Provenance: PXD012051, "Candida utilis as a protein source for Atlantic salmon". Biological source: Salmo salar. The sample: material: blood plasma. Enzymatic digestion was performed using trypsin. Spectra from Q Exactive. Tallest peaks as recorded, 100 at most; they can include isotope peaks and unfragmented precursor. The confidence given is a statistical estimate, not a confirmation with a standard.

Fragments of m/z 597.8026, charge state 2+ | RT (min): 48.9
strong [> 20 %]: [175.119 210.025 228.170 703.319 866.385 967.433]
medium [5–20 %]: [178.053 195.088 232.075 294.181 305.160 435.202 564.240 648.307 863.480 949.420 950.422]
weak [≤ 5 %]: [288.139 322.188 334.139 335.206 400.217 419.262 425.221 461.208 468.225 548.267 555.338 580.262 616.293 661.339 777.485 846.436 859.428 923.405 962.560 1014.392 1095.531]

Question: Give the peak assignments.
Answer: y1 +R at 175.119, y2 +F at 322.188, y4 +MY at 616.293, y5 +S at 703.319, y6 +Y at 866.385, y7 +T at 967.433, y8 +K at 1095.531, y8++ at 548.267, b2 +VK at 228.170, y2-NH3 at 305.160, y3-NH3 at 468.225, y7-H2O at 949.420, y7-H2O isotope at 950.422

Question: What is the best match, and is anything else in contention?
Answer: VKTYSMYFR (confidence 99%)